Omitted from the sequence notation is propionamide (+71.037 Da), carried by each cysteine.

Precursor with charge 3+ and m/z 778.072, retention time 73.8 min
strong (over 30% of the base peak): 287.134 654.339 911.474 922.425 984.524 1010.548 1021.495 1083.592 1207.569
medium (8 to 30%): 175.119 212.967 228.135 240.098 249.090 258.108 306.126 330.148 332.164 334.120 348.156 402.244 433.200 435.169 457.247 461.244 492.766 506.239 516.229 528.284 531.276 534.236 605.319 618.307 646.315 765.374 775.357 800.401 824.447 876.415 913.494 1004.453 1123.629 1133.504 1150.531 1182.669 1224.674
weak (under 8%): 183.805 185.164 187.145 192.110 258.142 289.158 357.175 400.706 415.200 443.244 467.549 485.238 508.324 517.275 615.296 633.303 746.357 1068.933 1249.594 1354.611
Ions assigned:
- 1083.592: b10
- 984.524: b9
- 654.339: b6-H2O
- 531.276: y5
- 618.307: y6
- 800.401: b7
- 913.494: b8
- 1182.669: b11
- 765.374: y7
- 876.415: y8-NH3
- 1133.504: y10-NH3
- 1150.531: y10
- 461.244: b4
- 492.766: b9²⁺
- 457.247: b8²⁺
- 1004.453: y9-H2O
- 357.175: internal VQE
- 443.244: b4-H2O
- 1249.594: y11
- 400.706: b7²⁺
- 258.142: y2-H2O
Proposed peptide: (pyro)-QVIHPNQIAVVQEQFSPSAEK
Confidence: fairly high, 90%
Close rivals: -
Chemical formula: C104H162N28O33
Share of listed intensity explained: 34%
Cleavages seen: 9 of 20
Stretches of unproven order: Q1-H4, P5-Q7, Q12-Q14, P17-K21
Apparently also in the isolation window: VTM(ox)WVFEEDIGGR [z=2] - y1 175.119, b3 348.156, y4 402.244, y5 517.275, b4 534.236, b5 633.303, y6 646.315, y7 775.357, y8 922.425, y9 1021.495, y10 1207.569, y11 1354.611

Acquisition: Species of origin: Bos taurus. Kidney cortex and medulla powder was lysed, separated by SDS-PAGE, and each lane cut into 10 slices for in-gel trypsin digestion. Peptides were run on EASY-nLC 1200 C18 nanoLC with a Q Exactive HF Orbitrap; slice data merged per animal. The sample: strain: German Holstein; material: kidney cortex and medulla; medium: total mixed ration, 15% crude protein. Enzymatic digestion was performed using trypsin. Instrument | Q Exactive HF.